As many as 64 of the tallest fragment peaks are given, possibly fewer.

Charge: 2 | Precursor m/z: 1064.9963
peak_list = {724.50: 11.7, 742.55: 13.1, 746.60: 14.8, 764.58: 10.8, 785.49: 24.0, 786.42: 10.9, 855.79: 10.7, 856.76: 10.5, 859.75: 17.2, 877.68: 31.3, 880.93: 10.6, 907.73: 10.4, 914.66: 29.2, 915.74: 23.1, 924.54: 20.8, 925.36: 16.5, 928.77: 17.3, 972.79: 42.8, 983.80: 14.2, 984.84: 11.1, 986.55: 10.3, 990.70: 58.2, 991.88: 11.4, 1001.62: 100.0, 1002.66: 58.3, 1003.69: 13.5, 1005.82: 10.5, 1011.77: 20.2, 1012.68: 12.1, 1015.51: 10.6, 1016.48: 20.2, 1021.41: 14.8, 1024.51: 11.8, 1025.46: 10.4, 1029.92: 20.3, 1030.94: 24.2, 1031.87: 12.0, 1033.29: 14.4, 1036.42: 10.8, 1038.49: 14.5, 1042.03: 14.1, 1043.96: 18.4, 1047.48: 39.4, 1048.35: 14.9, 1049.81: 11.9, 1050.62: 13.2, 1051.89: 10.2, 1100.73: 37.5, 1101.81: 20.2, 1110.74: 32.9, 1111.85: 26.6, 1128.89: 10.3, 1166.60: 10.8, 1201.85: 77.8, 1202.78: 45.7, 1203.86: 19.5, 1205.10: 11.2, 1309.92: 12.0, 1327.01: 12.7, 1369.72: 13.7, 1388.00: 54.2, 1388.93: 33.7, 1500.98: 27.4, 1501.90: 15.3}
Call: VVDESVLWTVSEDM[Oxidation]GSGFR
Confidence in the match: 0.90
Molecular formula: C92H141N23O33S
Theoretical neutral mass: 2127.9783 Da
Explained intensity: 47%
Bonds covered: 7 of 18
Residues the ladder does not order: V1-V6, D13-R19
Ion assignments:
y7: 785.49
y8: 914.66
y9: 1001.62
y10: 1100.73
y11: 1201.85
y12: 1388.00
y13: 1500.98
b7: 742.55
b8: 928.77
b9: 1029.92
b10: 1128.89
b7-H2O: 724.50
b9-H2O: 1011.77
b12-H2O: 1327.01
y7 iso1: 786.42
y9 iso1: 1002.66
b9-H2O iso1: 1012.68
y10 iso1: 1101.81
y11 iso1: 1202.78
y12 iso1: 1388.93
y13 iso1: 1501.90

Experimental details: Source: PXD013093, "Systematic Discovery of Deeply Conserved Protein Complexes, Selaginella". The material is from Selaginella moellendorffii. Peptides were generated by digestion with trypsin. Analysis was carried out on Orbitrap Fusion Lumos. Low-resolution MS/MS; allow 0.5 m/z on fragment masses.